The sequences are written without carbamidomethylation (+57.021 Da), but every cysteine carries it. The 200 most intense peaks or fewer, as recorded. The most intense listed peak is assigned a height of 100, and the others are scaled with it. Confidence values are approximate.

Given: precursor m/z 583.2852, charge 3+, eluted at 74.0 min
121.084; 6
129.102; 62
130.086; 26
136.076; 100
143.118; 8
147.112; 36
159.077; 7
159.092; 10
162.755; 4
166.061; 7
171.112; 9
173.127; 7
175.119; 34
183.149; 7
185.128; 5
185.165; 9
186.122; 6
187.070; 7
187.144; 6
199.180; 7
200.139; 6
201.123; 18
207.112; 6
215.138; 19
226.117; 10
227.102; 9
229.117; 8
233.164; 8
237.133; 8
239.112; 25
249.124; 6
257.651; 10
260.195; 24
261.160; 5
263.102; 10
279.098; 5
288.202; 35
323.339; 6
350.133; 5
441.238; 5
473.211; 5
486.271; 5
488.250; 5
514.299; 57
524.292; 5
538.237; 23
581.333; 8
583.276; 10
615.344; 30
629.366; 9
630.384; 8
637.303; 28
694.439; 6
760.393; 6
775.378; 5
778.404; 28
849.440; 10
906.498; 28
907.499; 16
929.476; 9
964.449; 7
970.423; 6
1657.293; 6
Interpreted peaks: 175.119: y1; 288.202: y2; 514.299: y4; 257.651: y4²⁺; 615.344: y5; 778.404: y6; 849.440: y7; 239.112: b2; 538.237: b5; 637.303: b6; 970.423: b9; 760.393: y6-H2O; 159.077: DA-CO internal; 187.070: DA internal; 227.102: PE internal; 263.102: FD internal; 350.133: DAY internal; 136.076: imm(Y)
Call: THNQGVFDAYTPEIR
Assignment confidence: 0.99
Theoretical neutral mass: 1746.8325 Da
Mass error: +0.7 ppm
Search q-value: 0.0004
Neutral mass: 1746.834 Da
Residues the ladder does not order: T1-H2, N3-G5, F7-D8, P12-E13

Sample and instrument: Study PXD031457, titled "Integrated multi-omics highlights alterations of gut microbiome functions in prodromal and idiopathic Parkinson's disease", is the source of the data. Sample conditions: organism: human gut metagenome; material: feces. The protease used was trypsin. Mass spectrometer: Q Exactive HF.